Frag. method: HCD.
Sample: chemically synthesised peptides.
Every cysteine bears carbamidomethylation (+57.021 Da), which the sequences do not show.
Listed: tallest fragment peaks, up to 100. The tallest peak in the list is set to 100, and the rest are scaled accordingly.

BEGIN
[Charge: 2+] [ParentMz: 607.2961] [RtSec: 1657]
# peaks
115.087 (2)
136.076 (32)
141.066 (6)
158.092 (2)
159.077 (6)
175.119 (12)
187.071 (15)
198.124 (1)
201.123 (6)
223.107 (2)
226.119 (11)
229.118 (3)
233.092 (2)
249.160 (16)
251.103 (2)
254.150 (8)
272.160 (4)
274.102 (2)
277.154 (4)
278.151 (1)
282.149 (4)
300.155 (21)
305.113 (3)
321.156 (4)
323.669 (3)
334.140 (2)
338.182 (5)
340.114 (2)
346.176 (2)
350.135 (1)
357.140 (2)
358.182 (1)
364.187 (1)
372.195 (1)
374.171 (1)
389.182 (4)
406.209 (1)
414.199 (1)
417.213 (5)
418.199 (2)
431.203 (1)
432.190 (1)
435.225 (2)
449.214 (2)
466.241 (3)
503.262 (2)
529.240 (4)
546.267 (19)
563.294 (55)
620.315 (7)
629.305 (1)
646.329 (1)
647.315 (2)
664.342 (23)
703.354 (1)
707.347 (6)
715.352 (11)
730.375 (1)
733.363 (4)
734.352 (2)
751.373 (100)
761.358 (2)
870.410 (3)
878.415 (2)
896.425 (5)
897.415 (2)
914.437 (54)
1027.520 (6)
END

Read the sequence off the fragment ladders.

Charge 2+ and m/z 607.2961 put the neutral mass of the precursor at 1212.578 Da.

y series | from C-terminus | start H2O + H+ (19.018):
y1 175.119: +156.101 = R
y2 338.182: +163.063 = Y
y3 466.241: +128.059 = Q
y4 563.294: +97.053 = P
y5 664.342: +101.048 = T
y6 751.373: +87.031 = S
y7 914.437: +163.064 = Y
y8 1027.520: +113.083 = L/I
What is left from the last y ion to MH+: 186.06 = a gap that fits W, or A + D, or E + G (order open)

In the b series, reading runs from the N-terminus and begins at a proton (1.007):
b? 187.071: +186.064 = a gap that fits W, or A + D, or E + G (order open)
b? 300.155: +113.084 = L/I

Reading, N- to C-terminus: <186.064>LYSTPQYR (unresolved stretches are given as masses). I and L are not distinguished.

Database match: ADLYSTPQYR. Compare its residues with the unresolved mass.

186.064: AD, 186.064 by calculation
Calculated mass 1212.578 Da; observed 1212.578 Da.

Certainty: 0.99
Interpreted peaks: y(1) (175.119) | y(2) (338.182) | y(3) (466.241) | y(4) (563.294) | y(5) (664.342) | y(6) (751.373) | y(7) (914.437) | y(8) (1027.520) | b(2) (187.071) | b(3) (300.155) | y(1)-NH3 (158.092) | y(2)-NH3 (321.156) | y(3)-NH3 (449.214) | y(4)-NH3 (546.267) | y(5)-H2O (646.329) | y(5)-NH3 (647.315) | y(5)-H2O^2 (323.669) | y(6)-H2O (733.363) | y(6)-NH3 (734.352) | y(7)-H2O (896.425) | y(7)-NH3 (897.415) | a(2) (159.077) | a(3) (272.160) | internal PQ-CO (198.124) | internal DL-CO (201.123) | internal YS-CO (223.107) | internal PQ (226.119) | internal DL (229.118) | internal YS-H2O (233.092) | internal LY-CO (249.160) | internal YS (251.103) | internal LY (277.154) | internal LYS-H2O (346.176) | internal LYS (364.187) | internal PQY (389.182) | internal STPQ (414.199) | imm. Y (136.076)